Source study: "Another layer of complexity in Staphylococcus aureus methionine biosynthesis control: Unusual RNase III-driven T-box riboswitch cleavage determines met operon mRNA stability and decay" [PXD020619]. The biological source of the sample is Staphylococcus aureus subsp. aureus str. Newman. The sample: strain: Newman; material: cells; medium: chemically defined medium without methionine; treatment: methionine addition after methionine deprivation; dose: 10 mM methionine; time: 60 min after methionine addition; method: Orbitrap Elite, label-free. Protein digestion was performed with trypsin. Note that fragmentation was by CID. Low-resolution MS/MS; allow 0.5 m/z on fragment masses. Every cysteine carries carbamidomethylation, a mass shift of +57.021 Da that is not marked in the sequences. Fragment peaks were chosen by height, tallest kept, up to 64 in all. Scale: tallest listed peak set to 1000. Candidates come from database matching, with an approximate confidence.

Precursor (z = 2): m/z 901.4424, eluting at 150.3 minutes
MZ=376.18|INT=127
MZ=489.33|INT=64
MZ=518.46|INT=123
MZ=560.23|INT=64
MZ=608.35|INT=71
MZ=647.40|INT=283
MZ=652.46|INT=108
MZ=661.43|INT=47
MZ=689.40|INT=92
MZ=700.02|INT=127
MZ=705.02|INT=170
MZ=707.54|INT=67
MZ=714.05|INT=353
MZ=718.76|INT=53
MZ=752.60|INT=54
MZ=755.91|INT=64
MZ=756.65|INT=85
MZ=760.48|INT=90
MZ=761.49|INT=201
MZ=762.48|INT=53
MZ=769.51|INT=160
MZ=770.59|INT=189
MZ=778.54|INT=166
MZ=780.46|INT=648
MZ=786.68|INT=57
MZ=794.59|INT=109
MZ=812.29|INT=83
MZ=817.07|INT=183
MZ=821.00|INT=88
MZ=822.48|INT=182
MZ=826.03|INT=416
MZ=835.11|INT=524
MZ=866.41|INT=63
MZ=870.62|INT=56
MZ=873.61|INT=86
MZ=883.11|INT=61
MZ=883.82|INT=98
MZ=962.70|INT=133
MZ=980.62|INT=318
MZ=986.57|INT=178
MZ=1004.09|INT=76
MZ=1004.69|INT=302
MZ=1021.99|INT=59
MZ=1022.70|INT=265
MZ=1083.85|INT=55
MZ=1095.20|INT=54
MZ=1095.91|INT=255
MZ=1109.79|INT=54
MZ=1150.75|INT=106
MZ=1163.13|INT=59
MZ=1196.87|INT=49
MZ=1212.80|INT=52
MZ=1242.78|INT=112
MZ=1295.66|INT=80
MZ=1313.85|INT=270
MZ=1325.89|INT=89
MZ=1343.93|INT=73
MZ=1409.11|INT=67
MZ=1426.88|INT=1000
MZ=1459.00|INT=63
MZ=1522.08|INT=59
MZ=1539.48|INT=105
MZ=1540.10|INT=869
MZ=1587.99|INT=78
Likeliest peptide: TLEDTFDSIKYLLED (confidence 99%)
Modified residues: none; Monoisotopic mass: 1800.8669 Da; Backbone bonds with an ion: 12 of 14; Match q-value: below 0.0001; From protein: L-lactate dehydrogenase 2 (ldh2, A6QK89); Location: 305-319; Species: Staphylococcus aureus
Annotation: y3 +LED = 376.18 | y4 +L = 489.33 | y5 +Y = 652.46 | y6 +K = 780.46 | y8 +SI = 980.62 | y9 +D = 1095.91 | y10 +F = 1242.78 | y11 +T = 1343.93 | y12 +D = 1459.00 | y13 +E = 1587.99 | b5 = 560.23 | b6 +F = 707.54 | b7 +D = 822.48 | b9 +SI = 1022.70 | b10 +K = 1150.75 | b11 +Y = 1313.85 | b12 +L = 1426.88 | b12^2+ = 714.05 | b13 +L = 1540.10 | b13^2+ = 770.59 | b14^2+ +E = 835.11 | y8-H2O = 962.70 | y11-H2O = 1325.89 | b6-H2O = 689.40 | b9-H2O = 1004.69 | b11-H2O = 1295.66 | b13-H2O = 1522.08 | y13^2+ or a7 = 794.59